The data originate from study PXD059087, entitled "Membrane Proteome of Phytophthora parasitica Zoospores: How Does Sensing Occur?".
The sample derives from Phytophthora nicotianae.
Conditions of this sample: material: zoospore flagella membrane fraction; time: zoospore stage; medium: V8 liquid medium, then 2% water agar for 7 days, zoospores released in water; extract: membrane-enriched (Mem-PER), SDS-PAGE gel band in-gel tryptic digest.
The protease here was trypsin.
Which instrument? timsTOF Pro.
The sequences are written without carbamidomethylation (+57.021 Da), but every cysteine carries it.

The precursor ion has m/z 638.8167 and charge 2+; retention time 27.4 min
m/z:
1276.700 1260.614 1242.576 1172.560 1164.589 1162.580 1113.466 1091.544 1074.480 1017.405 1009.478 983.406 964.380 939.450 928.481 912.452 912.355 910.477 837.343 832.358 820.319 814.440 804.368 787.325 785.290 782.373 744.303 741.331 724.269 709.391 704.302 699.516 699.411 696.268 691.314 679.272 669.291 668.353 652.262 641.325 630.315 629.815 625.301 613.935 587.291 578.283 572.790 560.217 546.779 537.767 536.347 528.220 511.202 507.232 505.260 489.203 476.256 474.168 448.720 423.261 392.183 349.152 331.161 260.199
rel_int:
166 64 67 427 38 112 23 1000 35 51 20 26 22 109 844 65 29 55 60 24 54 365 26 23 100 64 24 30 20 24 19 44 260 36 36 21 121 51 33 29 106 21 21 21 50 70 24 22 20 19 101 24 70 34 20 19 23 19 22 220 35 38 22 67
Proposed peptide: NAYNDYLYLK [99%]
Modified residues: none
Theoretical neutral mass: 1275.6136 Da
Mass error: +4.1 ppm
Share of listed intensity explained: 57%
Bonds covered: 8 of 9
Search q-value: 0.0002
Observed mass: 1275.619 Da
Residues whose order the peaks leave open: L9-K10
Explained peaks:
y8 1091.544
y7 928.481
y6 814.440
y5 699.411
y3 423.261
y9 1162.580
y4 536.347
y2 260.199
b7-NH3 837.343
y7-H2O 910.477
b3 349.152
int DYL 392.183
y9-H2O 2+ 572.790
b5-H2O 560.217
prec-H2O 2+ 629.815
y8-NH3 2+ 537.767